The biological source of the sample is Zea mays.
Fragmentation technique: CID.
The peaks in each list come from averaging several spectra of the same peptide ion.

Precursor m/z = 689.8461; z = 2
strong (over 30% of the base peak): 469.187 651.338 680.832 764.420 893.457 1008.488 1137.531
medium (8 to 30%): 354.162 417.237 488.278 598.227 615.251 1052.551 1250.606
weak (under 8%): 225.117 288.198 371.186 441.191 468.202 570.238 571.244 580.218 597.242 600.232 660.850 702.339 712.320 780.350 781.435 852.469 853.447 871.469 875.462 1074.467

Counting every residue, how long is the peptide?
Number of residues: 11.

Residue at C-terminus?
That is arginine (R).

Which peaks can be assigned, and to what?
288.198 is y2 | 417.237 is y3 | 488.278 is y4 | 651.338 is y5 | 764.420 is y6 | 893.457 is y7 | 1008.488 is y8 | 1137.531 is y9 | 1250.606 is y10 | 371.186 is b3 | 615.251 is b5 | 875.462 is y7-H2O | 225.117 is b2-NH3 | 354.162 is b3-NH3 | 468.202 is b4-H2O | 469.187 is b4-NH3 | 597.242 is b5-H2O | 598.227 is b5-NH3 | 680.832 is parent-H2O^2

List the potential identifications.
QLEDEIYAEIR [confident, 99%]

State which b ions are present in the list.
b3 and b5.